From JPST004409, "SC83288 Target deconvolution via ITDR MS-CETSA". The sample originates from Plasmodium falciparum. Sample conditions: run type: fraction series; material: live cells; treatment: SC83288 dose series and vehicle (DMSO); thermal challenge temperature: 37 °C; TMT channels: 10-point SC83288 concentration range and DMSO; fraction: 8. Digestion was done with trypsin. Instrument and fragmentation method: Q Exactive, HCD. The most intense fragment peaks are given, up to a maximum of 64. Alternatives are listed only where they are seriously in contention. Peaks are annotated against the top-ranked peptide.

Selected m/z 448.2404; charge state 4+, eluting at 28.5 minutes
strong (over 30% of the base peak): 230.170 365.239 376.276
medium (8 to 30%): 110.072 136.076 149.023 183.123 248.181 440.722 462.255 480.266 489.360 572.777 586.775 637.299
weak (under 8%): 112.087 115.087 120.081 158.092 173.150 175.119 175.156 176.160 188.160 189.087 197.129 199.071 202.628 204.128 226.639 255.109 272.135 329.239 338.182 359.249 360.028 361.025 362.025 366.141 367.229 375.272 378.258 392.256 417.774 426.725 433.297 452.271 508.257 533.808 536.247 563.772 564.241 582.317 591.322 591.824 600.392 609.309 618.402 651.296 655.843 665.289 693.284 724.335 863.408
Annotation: 376.276 y1 +K(+229.16); 489.360 y2 +I; 618.402 y3 +E; 533.808 y6^2 +RYE; 591.322 y7^2 +D; 655.843 y8^2 +E; 480.266 b2 +(+229.16)-YS; 609.309 b3 +E; 724.335 b4 +D; 440.722 b5^2 +R; 586.775 b7^2 +YE; 651.296 b8^2 +E; 359.249 y1-NH3; 600.392 y3-H2O; 582.317 y7-H2O^2; 462.255 b2-H2O; 863.408 b5-NH3; 365.239 a1; 452.271 a2; 272.135 internal DR; 564.241 internal EDRY; 112.087 Imm-R-NH3; 136.076 Imm-Y; 230.170 whole tag; 591.824 y7^2 isotope
Best hit: (+229.16)-YSEDRYEEIK(+229.16) (almost certain, 99%)
Mods: a TMT 6/10/11-plex tag on the N-terminus and a TMT 6/10/11-plex tag on K10
Formula: C74[13C]8H126N16[15N]2O26
Monoisotopic mass: 1788.9300 Da
Bonds covered: 7 of 9
From protein: Elongation factor 1-alpha (A0A2P1JI60)
Protein positions: 160-169
Precursor neutral mass: 1788.932 Da
Order not shown by the fragments: Y1-S2, Y6-E7